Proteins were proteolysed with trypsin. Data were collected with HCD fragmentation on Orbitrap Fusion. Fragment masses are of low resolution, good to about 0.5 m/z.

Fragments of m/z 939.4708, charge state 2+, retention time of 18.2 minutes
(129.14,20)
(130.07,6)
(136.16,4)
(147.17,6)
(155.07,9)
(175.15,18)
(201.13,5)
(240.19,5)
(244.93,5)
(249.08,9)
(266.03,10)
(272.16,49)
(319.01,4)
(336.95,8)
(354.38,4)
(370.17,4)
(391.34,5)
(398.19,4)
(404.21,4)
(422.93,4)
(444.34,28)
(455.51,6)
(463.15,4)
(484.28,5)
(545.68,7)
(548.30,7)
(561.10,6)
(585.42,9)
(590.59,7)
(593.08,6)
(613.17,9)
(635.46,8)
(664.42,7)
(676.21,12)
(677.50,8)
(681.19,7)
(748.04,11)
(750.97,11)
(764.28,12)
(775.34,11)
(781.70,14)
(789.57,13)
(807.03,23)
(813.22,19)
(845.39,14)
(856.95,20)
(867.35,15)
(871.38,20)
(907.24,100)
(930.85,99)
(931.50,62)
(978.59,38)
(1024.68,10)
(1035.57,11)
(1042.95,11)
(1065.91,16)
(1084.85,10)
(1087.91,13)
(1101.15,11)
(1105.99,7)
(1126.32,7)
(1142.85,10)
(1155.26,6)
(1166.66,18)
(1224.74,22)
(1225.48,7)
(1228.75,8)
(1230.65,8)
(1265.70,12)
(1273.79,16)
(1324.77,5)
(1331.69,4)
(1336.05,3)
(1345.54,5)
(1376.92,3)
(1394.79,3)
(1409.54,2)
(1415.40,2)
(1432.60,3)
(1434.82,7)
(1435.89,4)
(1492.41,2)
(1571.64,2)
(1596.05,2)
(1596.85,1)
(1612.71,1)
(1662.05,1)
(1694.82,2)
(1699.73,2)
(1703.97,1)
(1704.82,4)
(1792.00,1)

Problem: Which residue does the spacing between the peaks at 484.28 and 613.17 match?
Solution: Gap 128.89: glutamate (E), residue mass 129.04.

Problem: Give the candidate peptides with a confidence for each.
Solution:
1. HQAFEAELHANADRIR [0.99]

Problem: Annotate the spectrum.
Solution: 175.15: y1 | 444.34: y3 | 1265.70: y11 | 1394.79: y12 | 807.03: y14^2+ | 266.03: b2 | 484.28: b4 | 613.17: b5 | 1434.82: b13 | 1703.97: b15 | 249.08: b2-NH3 | 1230.65: b11-H2O | 585.42: a5 | 1035.57: a9 | 930.85: parent-H2O^2+ | 1435.89: b13 13C